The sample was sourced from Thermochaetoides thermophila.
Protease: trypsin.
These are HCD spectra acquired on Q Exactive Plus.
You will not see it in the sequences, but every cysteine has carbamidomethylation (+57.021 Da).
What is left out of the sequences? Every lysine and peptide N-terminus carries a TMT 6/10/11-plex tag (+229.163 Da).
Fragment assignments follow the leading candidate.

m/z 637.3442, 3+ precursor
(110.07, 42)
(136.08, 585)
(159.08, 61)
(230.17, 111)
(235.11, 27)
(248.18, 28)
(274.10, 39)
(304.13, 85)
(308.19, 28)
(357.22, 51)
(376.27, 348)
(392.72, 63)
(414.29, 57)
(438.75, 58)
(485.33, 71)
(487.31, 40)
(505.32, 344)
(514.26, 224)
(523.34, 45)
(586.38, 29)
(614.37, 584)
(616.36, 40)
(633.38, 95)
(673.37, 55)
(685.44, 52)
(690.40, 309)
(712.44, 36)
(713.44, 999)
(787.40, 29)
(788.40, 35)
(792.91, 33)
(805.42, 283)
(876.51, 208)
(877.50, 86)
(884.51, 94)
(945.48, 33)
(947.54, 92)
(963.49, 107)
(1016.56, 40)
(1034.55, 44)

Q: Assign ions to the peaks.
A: y(1) +K (376.27); y(2) +E (505.32); y(3) +Q (633.38); y(4) +G (690.40); y(5) +D (805.42); y(7) +SA (963.49); b(2) +AI (414.29); b(3) +A (485.33); b(4) +E (614.37); b(5) +V (713.44); b(6) +Y (876.51); b(7) +A (947.54); y(2)-H2O (487.31); y(3)-H2O 2+ (308.19); y(4)-NH3 (673.37); y(5)-NH3 (788.40); y(7)-H2O (945.48); b(8)-H2O (1016.56); a(4) (586.38); a(5) (685.44); int AS (159.08); int YA (235.11); int SAD (274.10); Imm-Y (136.08); intact tag (230.17)

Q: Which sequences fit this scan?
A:
- AIAEVYASADGQEK | 99%